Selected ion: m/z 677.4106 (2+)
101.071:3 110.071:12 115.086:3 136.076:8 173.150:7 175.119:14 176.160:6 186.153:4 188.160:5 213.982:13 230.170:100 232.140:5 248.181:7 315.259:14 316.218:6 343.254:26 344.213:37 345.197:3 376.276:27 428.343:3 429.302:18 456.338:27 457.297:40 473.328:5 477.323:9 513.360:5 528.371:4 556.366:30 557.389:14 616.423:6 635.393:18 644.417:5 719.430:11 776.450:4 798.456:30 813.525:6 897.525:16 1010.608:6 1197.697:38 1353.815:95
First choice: (tmt)-NLVYGTTK(tmt) - 99%
PTMs: a TMT 6/10/11-plex tag on the N-terminus and a TMT 6/10/11-plex tag on K8; Precursor error: -0.2 ppm; Matched intensity: 66%; Bonds covered: 7 of 7; Species: Homo sapiens
Assigned peaks:
101.071 3 ?
110.071 12 ?
115.086 3 ?
136.076 8 imm. Y
173.150 7 ?
175.119 14 ?
176.160 6 ?
186.153 4 ?
188.160 5 ?
213.982 13 ?
230.170 100 intact tag
232.140 5 ?
248.181 7 ?
315.259 14 ?
316.218 6 a1
343.254 26 ?
344.213 37 b1
345.197 3 ?
376.276 27 y1
428.343 3 ?
429.302 18 a2
456.338 27 ?
457.297 40 b2
473.328 5 ?
477.323 9 y2
513.360 5 ?
528.371 4 a3
556.366 30 b3
557.389 14 ?
616.423 6 ?
635.393 18 y4
644.417 5 ?
719.430 11 b4
776.450 4 b5
798.456 30 y5
813.525 6 ?
897.525 16 y6
1010.608 6 y7
1197.697 38 ?
1353.815 95 precursor

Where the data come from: Species of origin: Homo sapiens. Experimental condition: material: esophageal biopsy; multiplexed: Barrett's esophagus, paired adjacent normal and non-Barrett's control biopsies. The peptides come from proteins digested with trypsin. MS used: Q Exactive HF-X. Processing: isotope clusters collapsed and converted to charge 1; other peaks left as measured.